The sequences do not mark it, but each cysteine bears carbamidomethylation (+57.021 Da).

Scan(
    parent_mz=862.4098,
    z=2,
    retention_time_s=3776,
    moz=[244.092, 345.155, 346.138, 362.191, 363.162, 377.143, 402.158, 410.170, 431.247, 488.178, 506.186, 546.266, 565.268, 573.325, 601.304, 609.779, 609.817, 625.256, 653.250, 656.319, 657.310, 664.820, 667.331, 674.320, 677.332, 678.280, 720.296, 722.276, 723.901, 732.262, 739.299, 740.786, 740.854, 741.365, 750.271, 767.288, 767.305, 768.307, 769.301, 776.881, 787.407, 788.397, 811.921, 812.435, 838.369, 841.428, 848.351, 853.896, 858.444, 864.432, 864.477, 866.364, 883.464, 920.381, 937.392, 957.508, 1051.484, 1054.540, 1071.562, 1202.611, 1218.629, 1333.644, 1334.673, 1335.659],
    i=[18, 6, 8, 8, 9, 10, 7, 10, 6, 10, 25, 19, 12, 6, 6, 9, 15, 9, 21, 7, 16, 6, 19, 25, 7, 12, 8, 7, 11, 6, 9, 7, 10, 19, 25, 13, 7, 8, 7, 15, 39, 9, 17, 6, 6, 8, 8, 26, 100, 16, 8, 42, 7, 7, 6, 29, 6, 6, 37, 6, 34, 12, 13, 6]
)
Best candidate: GDAFDFNVALQDHFK (high, 99%)
Share of listed intensity explained: 69%
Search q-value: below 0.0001
Protein match: Adaptin ear-binding coat-associated protein 2 (NECAP2, Q9NVZ3)
Location: 113-127
Taxon: Homo sapiens
Measured neutral mass: 1722.805 Da
Residues the ladder does not order: G1-A3, H13-K15
Peak annotations: y7 = 858.444; b8 = 866.364; y6 = 787.407; y9 = 1071.562; y10 = 1218.629; y8 = 957.508; p-17^2+ = 853.896; y5 = 674.320; b5 = 506.186; b7-17 = 750.271; b6 = 653.250; y4 = 546.266; y11^2+ = 667.331; b3 = 244.092; y5-17 = 657.310; y10^2+ = 609.817; y11 = 1333.644; b5-18 = 488.178; int DFN = 377.143; y12^2+ = 740.854; int FDF = 410.170; a7 = 739.299; a6 = 625.256; b8-18 = 848.351; y7-17 = 841.428; b7 = 767.305; b9-17 = 920.381; y5-18 = 656.319; y9-17 = 1054.540; y3 = 431.247; b9 = 937.392; y10-17^2+ = 601.304; a8 = 838.369

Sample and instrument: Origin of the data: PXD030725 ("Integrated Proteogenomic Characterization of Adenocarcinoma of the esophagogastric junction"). The specimen is from Homo sapiens. Sample conditions: material: esophagogastric junction tissue. Protease: trypsin. Instrument used: autoflex.